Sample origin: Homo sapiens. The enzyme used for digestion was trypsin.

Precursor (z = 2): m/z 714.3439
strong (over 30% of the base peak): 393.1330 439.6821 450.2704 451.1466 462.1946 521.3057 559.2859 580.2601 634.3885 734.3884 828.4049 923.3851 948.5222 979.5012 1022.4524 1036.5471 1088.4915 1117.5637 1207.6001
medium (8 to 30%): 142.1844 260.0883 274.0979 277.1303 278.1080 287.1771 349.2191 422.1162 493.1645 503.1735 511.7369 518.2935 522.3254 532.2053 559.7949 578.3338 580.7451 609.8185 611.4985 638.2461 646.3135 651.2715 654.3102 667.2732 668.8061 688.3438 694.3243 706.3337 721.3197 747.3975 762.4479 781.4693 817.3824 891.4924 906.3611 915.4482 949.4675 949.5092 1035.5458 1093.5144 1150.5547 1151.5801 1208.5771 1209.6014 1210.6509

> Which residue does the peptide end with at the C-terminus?
Lysine, K.

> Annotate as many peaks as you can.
{"450.2704": "y4", "521.3057": "y5 +A", "634.3885": "y6 +I", "762.4479": "y7 +Q", "891.4924": "y8 +E", "948.5222": "y9 +G", "1035.5458": "y10 +S", "1150.5547": "y11 +D", "1207.6001": "y12 +G", "278.1080": "b2 +(cam)-YG", "393.1330": "b3 +D", "260.0883": "int GDS", "1036.5471": "y10 iso1"}

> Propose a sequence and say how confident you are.
(cam)-YGDSGEQIAGFVK (fairly high)

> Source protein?
Lysosomal protective protein (CTSA, P10619), residues 430 to 442.

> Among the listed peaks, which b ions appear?
b2 and b3.

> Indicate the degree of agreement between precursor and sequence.
m/z calculated: 714.3437. Resulting error: +0.3 ppm.

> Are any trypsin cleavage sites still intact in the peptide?
None were missed.